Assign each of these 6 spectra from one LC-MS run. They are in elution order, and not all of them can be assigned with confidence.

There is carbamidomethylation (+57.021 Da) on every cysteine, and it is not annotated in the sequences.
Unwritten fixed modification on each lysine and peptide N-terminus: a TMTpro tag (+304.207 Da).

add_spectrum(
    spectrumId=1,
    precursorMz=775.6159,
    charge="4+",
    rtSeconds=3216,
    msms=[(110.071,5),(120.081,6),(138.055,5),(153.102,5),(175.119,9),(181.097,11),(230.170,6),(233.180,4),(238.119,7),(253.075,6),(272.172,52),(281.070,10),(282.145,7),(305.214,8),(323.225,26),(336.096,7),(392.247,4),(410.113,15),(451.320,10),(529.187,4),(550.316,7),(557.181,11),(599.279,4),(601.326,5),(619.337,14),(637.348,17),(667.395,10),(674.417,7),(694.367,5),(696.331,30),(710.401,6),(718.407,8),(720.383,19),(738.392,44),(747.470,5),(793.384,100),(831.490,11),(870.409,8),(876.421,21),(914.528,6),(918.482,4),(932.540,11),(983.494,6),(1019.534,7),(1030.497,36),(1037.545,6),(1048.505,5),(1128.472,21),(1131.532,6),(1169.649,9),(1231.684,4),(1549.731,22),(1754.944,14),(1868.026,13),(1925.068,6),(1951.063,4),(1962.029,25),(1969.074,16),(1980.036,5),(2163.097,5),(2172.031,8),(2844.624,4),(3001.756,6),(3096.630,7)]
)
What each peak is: none
Proposed sequence: no reliable match
Observed mass: 3098.434 Da

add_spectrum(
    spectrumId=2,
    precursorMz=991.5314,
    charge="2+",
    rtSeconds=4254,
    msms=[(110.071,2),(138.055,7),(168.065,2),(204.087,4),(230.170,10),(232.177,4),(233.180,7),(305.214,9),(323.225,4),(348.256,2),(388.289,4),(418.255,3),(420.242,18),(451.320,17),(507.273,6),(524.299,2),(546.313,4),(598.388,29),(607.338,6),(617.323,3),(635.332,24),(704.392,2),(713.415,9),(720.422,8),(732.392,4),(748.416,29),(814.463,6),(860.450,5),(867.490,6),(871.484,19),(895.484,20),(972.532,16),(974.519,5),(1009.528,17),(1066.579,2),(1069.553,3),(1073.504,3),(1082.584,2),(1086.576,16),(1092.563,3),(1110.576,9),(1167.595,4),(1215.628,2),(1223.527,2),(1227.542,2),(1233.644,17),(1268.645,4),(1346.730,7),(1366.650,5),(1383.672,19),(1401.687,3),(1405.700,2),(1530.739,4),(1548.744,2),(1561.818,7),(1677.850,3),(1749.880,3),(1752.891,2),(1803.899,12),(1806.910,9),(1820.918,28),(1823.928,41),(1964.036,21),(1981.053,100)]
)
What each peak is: none
Proposed sequence: none found
Observed mass: 1981.048 Da

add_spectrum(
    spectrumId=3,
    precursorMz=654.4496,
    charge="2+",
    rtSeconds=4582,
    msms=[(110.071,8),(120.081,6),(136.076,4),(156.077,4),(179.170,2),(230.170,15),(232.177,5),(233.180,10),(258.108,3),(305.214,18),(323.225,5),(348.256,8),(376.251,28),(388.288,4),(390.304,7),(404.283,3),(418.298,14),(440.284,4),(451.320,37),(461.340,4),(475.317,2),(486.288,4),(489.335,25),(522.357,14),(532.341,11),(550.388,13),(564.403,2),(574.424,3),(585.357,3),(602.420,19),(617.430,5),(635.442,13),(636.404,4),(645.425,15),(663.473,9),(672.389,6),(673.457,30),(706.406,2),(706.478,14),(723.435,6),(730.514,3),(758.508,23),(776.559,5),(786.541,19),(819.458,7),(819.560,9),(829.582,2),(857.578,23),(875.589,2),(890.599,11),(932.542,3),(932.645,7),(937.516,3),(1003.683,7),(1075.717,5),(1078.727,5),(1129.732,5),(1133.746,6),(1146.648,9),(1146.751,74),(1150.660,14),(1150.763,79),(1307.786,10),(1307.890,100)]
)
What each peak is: 451.320: y1; 522.357: y2; 635.442: y3; 706.478: y4; 819.560: y5; 932.645: y6; 376.251: b1; 489.335: b2; 602.420: b3; 673.457: b4; 786.541: b5; 857.578: b6; 617.430: y3-H2O; 348.256: a1; 461.340: a2; 574.424: a3; 829.582: a6; 1307.890: precursor; 305.214: tag ion
Proposed sequence: ALLALAK
Match probability: 0.90
Modifications: only the fixed ones
Calculated monoisotopic mass: 1306.8834 Da
Bond coverage: 6 of 6
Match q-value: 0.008
Observed mass: 1306.885 Da

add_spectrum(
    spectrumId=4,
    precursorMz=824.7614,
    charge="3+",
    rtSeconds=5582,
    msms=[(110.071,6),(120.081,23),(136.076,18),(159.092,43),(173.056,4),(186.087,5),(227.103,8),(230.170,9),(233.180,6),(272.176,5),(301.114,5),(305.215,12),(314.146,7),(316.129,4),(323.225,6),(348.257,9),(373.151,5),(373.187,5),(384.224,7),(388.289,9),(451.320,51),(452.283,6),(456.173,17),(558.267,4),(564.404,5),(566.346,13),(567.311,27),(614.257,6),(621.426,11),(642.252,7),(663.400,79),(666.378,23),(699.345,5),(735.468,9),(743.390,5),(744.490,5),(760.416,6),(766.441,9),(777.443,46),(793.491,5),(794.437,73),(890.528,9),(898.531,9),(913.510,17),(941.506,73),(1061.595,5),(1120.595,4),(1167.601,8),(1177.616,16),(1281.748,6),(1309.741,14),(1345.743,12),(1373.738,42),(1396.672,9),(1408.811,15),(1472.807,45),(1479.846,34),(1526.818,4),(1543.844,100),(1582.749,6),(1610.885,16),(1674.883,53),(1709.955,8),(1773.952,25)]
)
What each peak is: none
Proposed sequence: none found
Observed mass: 2471.262 Da

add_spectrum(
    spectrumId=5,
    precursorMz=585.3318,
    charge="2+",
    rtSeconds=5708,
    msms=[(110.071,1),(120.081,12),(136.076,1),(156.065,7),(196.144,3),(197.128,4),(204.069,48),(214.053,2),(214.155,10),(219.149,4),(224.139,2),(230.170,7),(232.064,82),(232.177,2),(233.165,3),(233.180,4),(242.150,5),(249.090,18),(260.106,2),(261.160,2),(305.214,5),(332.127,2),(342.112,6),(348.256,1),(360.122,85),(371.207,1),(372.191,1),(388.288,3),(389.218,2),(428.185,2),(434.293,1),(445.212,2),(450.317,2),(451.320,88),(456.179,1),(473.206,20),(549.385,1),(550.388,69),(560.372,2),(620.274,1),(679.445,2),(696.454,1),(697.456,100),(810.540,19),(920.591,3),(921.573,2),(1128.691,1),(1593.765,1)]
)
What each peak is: none
Proposed sequence: no peptide assigned
Observed mass: 1168.649 Da

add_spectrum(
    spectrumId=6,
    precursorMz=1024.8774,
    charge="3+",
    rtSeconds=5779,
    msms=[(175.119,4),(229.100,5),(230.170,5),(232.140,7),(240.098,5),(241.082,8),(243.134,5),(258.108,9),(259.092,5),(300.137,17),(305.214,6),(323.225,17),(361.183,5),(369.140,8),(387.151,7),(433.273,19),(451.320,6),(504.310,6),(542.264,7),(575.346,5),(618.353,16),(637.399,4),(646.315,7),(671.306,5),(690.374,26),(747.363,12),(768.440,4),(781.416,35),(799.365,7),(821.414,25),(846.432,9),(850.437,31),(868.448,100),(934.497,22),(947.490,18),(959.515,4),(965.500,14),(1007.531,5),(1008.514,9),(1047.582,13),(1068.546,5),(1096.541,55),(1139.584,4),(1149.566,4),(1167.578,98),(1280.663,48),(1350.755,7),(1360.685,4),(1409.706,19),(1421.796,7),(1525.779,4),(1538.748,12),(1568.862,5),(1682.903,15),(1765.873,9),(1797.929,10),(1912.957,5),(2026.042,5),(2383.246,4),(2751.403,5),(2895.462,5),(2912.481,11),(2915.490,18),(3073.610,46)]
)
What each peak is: none
Proposed sequence: unidentified
Observed mass: 3071.610 Da

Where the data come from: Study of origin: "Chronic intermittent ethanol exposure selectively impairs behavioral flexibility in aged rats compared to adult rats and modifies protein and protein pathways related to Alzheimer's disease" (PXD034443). The sample was obtained from Rattus norvegicus. Sample conditions: material: hippocampus; time: aged (70 weeks old at start); tmt mix: ethanol gavage and water gavage rats; fraction: 2. Enzymatic digestion was performed using trypsin. Acquired on Q Exactive HF.